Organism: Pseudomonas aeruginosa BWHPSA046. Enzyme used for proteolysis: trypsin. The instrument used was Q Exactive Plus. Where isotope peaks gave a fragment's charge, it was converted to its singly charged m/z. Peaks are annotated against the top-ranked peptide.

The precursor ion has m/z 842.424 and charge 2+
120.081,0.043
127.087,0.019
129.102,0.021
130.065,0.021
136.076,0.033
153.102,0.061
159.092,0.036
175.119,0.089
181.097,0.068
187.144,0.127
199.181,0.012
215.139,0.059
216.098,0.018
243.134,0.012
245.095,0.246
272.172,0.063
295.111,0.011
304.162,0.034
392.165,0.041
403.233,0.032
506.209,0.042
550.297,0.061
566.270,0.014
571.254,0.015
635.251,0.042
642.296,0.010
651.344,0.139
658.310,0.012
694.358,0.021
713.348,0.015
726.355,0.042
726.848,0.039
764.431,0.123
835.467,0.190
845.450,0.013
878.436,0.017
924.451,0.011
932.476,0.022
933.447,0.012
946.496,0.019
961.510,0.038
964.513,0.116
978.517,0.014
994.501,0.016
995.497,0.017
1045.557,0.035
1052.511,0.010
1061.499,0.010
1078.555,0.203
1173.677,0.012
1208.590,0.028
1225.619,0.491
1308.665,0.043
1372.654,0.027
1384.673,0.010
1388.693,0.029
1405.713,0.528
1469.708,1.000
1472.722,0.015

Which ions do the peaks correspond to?
175.119: y1; 304.162: y2; 403.233: y3; 550.297: y4; 651.344: y5; 764.431: y6; 835.467: y7; 964.513: y8; 1078.555: y9; 1225.619: y10; 1372.654: y11; 1469.708: y12; 215.139: b2; 946.496: y8-H2O; 1208.590: y10-NH3; 1308.665: y11-CH4SO; 1405.713: y12-CH4SO; 726.355: y12-H2O 2+; 726.848: y12-NH3 2+; 187.144: a2; 245.095: internal PM[+15.9949]; 295.111: internal M[+15.9949]F; 392.165: internal PM[+15.9949]F; 506.209: internal PM[+15.9949]FN; 635.251: internal PM[+15.9949]FNE; 120.081: F immonium

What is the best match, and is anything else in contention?
TLPM[+15.9949]FNEALTFVER (0.99)

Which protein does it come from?
Small ribosomal subunit protein uS2 (rpsB, O82850), residues 46 to 59.

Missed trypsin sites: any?
The peptide contains none.